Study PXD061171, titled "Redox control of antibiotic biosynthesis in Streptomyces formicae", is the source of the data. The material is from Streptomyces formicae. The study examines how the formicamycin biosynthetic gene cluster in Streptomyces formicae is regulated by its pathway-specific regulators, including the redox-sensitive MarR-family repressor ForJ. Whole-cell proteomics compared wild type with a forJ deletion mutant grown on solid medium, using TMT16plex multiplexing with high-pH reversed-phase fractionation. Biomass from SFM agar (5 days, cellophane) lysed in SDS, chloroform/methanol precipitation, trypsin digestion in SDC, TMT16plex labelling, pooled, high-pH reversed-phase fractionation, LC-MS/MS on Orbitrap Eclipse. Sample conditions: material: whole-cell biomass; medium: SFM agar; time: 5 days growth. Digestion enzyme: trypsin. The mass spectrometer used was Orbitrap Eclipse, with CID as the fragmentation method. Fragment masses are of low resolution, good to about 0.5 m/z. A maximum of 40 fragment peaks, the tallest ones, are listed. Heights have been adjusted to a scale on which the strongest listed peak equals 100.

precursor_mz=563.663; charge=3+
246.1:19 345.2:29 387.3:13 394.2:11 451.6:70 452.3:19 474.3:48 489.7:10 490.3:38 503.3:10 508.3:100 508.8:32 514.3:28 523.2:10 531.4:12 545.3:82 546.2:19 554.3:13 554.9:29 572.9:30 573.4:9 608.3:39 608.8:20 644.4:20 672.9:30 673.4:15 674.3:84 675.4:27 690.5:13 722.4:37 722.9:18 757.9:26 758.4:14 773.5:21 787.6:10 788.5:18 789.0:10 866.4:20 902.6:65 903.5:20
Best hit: [TMTpro]-LLLEEIEAEVAR
Posterior probability: 99%
Next best: none close
Monoisotopic mass: 1687.9681 Da
Intensity explained: 65%
Backbone bonds with an ion: 10 of 11
From protein: Uncharacterized protein (KY5_2422c, A0A291Q6M8)
Organism: Streptomyces formicae
Neutral mass: 1687.967 Da
Stretches of unproven order: L1-L2
Ions assigned:
508.3 b(6)++
674.3 y(6)
545.3 y(5)
902.6 b(5)
474.3 y(4)
608.3 b(8)++
722.4 b(10)++
672.9 b(9)++
572.9 b(7)++
345.2 y(3)
675.4 y(6) 13C
757.9 b(11)++
773.5 b(4)
644.4 b(3)
903.5 b(5) 13C
246.1 y(2)
546.2 y(5) 13C
531.4 b(2)
394.2 y(7)++
503.3 a(2)
523.2 y(9)++